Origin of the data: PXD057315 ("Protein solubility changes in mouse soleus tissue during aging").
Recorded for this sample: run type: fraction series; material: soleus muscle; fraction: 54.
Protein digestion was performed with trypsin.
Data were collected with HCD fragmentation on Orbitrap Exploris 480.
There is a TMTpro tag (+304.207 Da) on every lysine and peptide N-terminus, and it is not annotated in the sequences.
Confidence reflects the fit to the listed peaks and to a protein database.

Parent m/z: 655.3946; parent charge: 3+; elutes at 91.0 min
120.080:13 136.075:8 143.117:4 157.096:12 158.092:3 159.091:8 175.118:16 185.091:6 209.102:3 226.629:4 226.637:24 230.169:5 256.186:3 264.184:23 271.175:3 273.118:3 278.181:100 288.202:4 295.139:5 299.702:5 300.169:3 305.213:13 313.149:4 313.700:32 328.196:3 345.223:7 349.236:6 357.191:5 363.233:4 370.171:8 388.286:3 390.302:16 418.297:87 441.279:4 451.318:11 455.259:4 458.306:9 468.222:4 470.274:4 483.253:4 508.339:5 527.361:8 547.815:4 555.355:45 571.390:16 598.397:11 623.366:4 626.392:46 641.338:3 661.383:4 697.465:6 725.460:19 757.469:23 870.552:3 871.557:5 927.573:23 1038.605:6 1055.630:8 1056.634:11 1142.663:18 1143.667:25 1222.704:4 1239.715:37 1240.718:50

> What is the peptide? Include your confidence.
{"LHAVPSQGLWLLGLR": 0.99}

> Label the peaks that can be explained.
278.181 = b2++; 418.297 = b1; 1240.718 = y11 isotope; 626.392 = b3; 555.355 = b2; 1239.715 = y11; 313.700 = b3++; 1143.667 = y10 isotope; 927.573 = y8; 757.469 = y6; 725.460 = b4; 1142.663 = y10; 390.302 = a1; 571.390 = y5; 175.118 = y1; 305.213 = intact tag; 157.096 = internal-PS-CO; 598.397 = a3; 458.306 = y4; 370.171 = internal-PSQG; 527.361 = a2; 1055.630 = y9; 159.091 = immonium W; 345.223 = y3; 185.091 = internal-PS; 1038.605 = y9-NH3; 697.465 = a4; 295.139 = internal-PSQ-H2O; 357.191 = internal-GLW; 363.233 = b4++; 483.253 = internal-PSQGL; 441.279 = y4-NH3; 313.149 = internal-PSQ; 661.383 = y12-NH3++; 288.202 = y2; 470.274 = internal-GLWL; 547.815 = b8++; 273.118 = internal-SQG; 328.196 = y3-NH3; 870.552 = y7; 271.175 = y2-NH3; 158.092 = y1-NH3; 300.169 = internal-LW; 209.102 = internal-HA

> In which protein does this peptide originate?
Tripartite motif-containing protein 72 (Trim72, Q1XH17), residues 372 to 386.